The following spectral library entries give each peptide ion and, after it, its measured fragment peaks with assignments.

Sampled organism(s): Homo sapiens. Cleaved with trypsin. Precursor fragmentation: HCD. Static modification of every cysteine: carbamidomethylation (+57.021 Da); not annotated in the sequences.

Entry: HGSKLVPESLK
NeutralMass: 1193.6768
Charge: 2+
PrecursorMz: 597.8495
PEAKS
110.072(84) H immonium; 129.067(10); 129.103(98) y1-H2O;
130.087(15) y1-NH3; 147.114(41) y1; 166.061(8);
173.129(8); 175.119(9); 195.089(74) b2;
197.131(7) internal VP; 199.110(12) internal PE-CO; 209.105(12);
226.122(8); 227.105(19) internal PE; 234.101(10);
234.125(16); 251.153(54); 260.199(9) y2;
282.119(9) b3; 287.009(8); 314.137(11) internal PES;
320.138(12); 322.190(32); 338.147(8);
347.231(30) y3; 353.193(9); 366.147(12);
389.384(8); 477.933(9); 505.291(16) b5-H2O;
555.319(14) y5-H2O; 573.326(100) y5; 604.370(10) b6-H2O;
622.372(34) b6; 672.394(17) y6; 708.194(11);
794.386(10); 935.519(13); 1000.599(14) y9;
1057.660(13)
Certainty: high